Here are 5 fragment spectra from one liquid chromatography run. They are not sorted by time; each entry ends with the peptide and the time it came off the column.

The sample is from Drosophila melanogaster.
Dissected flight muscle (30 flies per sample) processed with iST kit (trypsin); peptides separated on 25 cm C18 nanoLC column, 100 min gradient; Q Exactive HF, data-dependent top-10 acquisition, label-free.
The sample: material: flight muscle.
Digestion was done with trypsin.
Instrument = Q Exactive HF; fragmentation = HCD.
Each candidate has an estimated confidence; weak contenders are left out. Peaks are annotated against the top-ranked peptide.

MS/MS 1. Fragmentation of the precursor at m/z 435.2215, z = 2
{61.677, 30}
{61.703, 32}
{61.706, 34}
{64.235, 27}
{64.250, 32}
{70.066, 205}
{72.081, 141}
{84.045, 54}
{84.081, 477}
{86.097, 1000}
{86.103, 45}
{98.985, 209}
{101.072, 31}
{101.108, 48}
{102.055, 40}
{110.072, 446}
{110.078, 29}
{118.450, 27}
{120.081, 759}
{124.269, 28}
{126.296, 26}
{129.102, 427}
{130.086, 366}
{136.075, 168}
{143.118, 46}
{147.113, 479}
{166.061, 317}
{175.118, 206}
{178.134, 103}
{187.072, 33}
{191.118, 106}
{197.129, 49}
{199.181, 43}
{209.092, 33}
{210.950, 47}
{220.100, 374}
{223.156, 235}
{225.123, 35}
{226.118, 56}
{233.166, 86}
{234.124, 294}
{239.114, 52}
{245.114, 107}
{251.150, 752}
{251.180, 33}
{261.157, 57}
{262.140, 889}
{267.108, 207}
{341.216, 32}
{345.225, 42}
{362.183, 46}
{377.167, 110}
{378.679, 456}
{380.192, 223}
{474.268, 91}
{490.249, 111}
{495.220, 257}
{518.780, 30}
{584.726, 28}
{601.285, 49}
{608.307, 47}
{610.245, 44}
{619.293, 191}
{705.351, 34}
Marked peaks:
84.045,immonium E-18
84.081,immonium K-17
86.097,immonium L/I
101.108,immonium K
102.055,immonium E
110.072,immonium H
129.102,y(1)-18
130.086,y(1)-17
147.113,y(1)
223.156,a(2)
239.114,internal HE-28
245.114,y(2)-17
251.150,b(2)
262.140,y(2)
267.108,internal HE
362.183,b(3)-18
377.167,y(3)
378.679,y(6)^2
380.192,b(3)
490.249,y(4)
495.220,internal HELD
601.285,y(5)-18
608.307,b(5)
619.293,y(5)
Putative IDs:
* LHELDDK [0.99]
Eluted at 40.6 min

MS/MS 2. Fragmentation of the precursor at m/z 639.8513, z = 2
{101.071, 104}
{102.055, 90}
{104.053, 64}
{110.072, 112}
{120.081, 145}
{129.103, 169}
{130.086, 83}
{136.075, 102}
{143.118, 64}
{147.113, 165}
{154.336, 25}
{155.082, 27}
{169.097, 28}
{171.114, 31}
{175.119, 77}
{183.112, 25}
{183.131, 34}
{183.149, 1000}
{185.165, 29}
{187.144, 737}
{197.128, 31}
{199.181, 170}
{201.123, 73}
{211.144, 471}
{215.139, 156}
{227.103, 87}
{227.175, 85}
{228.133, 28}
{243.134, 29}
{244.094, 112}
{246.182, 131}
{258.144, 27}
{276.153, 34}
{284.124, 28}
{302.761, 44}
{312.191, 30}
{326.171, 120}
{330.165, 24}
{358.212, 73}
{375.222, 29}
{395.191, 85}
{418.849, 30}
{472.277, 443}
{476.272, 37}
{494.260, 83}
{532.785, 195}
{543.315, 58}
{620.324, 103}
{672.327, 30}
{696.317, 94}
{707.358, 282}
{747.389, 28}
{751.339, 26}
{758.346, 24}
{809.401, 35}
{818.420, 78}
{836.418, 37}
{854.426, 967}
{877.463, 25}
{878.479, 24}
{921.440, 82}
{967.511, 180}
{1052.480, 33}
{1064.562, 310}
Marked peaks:
102.055,immonium E
120.081,immonium F
129.103,y(1)-18
130.086,y(1)-17
147.113,y(1)
183.112,internal TV-18
183.149,internal LP-28
187.144,a(2)
197.128,b(2)-18
201.123,internal TV
211.144,internal LP
215.139,b(2)
258.144,y(2)-18
276.153,y(2)
312.191,b(3)
330.165,internal TVE
358.212,internal PIF
375.222,y(3)
476.272,y(4)
532.785,y(10)^2
620.324,y(6)
707.358,y(7)
836.418,y(8)-18
854.426,y(8)
967.511,y(9)
1064.562,y(10)
Putative IDs:
* TLPIFSGSTVEK [0.99]
Eluted at 52.8 min

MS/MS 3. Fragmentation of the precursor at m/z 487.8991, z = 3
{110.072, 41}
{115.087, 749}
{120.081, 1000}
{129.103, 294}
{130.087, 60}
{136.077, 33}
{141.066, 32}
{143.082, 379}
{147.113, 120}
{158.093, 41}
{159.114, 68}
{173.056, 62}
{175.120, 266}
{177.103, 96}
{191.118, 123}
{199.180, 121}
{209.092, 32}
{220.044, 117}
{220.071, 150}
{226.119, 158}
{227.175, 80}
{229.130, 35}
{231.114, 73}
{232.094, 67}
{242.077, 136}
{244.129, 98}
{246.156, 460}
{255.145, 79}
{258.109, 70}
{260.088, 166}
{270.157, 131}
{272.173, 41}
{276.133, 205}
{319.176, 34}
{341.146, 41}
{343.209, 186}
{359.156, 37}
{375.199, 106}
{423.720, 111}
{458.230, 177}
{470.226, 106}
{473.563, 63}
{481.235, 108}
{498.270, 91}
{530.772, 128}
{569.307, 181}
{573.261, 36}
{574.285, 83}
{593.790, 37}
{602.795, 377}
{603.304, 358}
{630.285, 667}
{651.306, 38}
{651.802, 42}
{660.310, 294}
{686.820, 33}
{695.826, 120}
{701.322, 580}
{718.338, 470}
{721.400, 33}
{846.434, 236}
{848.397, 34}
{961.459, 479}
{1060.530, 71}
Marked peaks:
115.087,a(2)
143.082,b(2)
158.093,y(1)-17
173.056,internal DG
175.120,y(1)
229.130,y(2)-17
242.077,internal DGS-18
244.129,internal DK
246.156,y(2)
258.109,b(3)
260.088,internal DGS
359.156,internal DKD
375.199,y(3)
423.720,y(7)^2
481.235,y(8)^2
530.772,y(9)^2
574.285,y(10)^2
593.790,y(11)-18^2
602.795,y(11)^2
651.306,y(12)-18^2
651.802,y(12)-17^2
660.310,y(12)^2
686.820,y(13)-18^2
695.826,y(13)^2
718.338,y(6)
846.434,y(7)
961.459,y(8)
1060.530,y(9)
Putative IDs:
* AADGSVDKDDLEAR [0.99]
Eluted at 33.5 min

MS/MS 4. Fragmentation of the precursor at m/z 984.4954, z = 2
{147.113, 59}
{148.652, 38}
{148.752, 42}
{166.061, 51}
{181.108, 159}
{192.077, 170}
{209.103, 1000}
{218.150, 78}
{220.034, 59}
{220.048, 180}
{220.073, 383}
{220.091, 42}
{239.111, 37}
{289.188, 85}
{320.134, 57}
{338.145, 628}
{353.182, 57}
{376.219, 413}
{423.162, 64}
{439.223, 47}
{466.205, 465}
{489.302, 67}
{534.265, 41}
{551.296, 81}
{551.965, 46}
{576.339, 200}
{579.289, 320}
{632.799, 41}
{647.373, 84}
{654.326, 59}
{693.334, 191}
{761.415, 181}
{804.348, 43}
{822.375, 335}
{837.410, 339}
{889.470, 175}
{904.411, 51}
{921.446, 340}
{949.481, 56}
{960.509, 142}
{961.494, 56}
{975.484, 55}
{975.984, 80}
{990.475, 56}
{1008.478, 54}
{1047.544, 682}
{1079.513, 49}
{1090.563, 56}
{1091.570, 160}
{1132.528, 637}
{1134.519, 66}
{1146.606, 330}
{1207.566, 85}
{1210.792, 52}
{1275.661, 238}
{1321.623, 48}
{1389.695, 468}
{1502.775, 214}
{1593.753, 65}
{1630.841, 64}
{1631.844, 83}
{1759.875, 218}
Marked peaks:
147.113,y(1)
181.108,a(2)
209.103,b(2)
218.150,y(2)
289.188,y(3)
320.134,b(3)-18
338.145,b(3)
376.219,y(4)
466.205,b(4)
489.302,y(5)
551.296,a(5)
576.339,y(6)
579.289,b(5)
647.373,y(7)
693.334,b(6)
761.415,y(8)
822.375,b(7)
889.470,y(9)
904.411,b(8)-17
921.446,b(8)
960.509,y(10)
975.484,prec-18^2
975.984,prec-17^2
990.475,b(9)-18
1008.478,b(9)
1047.544,y(11)
1079.513,b(10)
1146.606,y(12)
1207.566,b(11)
1275.661,y(13)
1321.623,b(12)
1389.695,y(14)
1502.775,y(15)
1630.841,y(16)
1631.844,y(16) iso1
1759.875,y(17)
Putative IDs:
* AHEQLNEVSAQNASISAAK [0.99]
Eluted at 39.9 min

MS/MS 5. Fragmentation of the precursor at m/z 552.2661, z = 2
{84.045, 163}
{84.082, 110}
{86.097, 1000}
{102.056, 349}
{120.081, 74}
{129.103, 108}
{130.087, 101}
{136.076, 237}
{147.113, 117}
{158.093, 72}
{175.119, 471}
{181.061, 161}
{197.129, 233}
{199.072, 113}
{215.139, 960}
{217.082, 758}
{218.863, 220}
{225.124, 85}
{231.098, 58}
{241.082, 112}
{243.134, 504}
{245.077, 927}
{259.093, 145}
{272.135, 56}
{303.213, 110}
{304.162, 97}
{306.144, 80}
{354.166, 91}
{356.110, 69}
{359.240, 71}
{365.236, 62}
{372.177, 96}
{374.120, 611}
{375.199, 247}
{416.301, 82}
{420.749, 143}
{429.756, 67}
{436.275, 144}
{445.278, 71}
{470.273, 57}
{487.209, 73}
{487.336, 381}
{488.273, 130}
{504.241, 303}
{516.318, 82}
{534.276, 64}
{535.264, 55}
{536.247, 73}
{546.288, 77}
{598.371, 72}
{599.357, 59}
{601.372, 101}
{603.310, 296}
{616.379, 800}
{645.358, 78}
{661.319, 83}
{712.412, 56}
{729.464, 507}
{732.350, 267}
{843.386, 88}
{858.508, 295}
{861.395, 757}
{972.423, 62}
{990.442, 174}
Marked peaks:
84.045,immonium E-18
86.097,immonium L/I
102.056,immonium E
158.093,y(1)-17
175.119,y(1)
215.139,a(2)
225.124,b(2)-18
243.134,b(2)
304.162,y(2)
354.166,b(3)-18
372.177,b(3)
375.199,y(3)
504.241,y(4)
603.310,y(5)
732.350,y(6)
843.386,y(7)-18
861.395,y(7)
972.423,y(8)-18
990.442,y(8)
Putative IDs:
* LEEEVEAER [0.99]
Eluted at 33.9 min